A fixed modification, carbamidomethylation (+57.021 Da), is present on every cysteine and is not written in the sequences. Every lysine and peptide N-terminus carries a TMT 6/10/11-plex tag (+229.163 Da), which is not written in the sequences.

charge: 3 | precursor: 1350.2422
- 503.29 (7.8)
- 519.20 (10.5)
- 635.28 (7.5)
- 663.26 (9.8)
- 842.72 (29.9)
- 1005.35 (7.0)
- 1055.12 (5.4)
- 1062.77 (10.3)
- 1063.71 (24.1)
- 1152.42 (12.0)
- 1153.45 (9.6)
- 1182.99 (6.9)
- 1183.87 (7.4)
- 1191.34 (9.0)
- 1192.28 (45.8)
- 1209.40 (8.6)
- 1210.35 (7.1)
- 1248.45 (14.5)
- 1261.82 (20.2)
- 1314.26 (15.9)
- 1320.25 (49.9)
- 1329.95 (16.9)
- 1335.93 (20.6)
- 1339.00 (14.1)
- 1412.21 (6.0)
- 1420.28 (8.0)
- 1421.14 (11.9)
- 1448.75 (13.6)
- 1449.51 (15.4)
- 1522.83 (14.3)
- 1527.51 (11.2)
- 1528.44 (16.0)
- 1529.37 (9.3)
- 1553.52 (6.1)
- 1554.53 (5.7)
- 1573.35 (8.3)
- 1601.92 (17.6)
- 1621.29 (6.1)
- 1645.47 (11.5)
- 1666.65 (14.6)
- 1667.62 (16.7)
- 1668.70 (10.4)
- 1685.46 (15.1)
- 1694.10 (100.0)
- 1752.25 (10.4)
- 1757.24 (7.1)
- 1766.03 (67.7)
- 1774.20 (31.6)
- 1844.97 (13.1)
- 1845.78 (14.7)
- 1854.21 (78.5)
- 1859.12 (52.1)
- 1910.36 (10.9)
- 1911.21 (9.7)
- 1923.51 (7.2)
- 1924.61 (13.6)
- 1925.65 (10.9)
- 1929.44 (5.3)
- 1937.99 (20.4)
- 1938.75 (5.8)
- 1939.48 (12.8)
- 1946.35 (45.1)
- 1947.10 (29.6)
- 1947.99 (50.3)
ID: LCCPSGTFGPSCLPCPGGTERPCGGYGQ[Deamidated]CEGEGTR (prob. 75%); something unlisted (prob. 25%)
Precursor neutral mass: 4047.705 Da
Annotated peaks: y5 519.20 | y20^2 1063.71 | y22^2 1192.28 | y23^2 1248.45 | y27^2 1449.51 | y28^2 1522.83 | y29^2 1573.35 | y30^2 1601.92 | y31^2 1645.47 | y32^2 1694.10 | y33^2 1774.20 | y34^2 1854.21 | b2 503.29 | b3 663.26 | b7 1005.35 | b8 1152.42 | b9 1209.40 | b12 1553.52 | b28^2 1621.29 | b30^2 1766.03 | b32^2 1859.12 | b34^2 1937.99 | y15-NH3 1667.62 | y34-H2O^2 1844.97 | a3 635.28 | y14 or b26^2 1528.44 | b13 or y15-H2O 1666.65 | b8+i 1153.45 | b9+i 1210.35 | b12+i 1554.53 | y15-NH3+i 1668.70

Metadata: The sample was taken from Mus musculus. The digest was prepared with trypsin. Tandem mass spectra were obtained by CID. The fragment scans are low resolution (about ±0.5 m/z).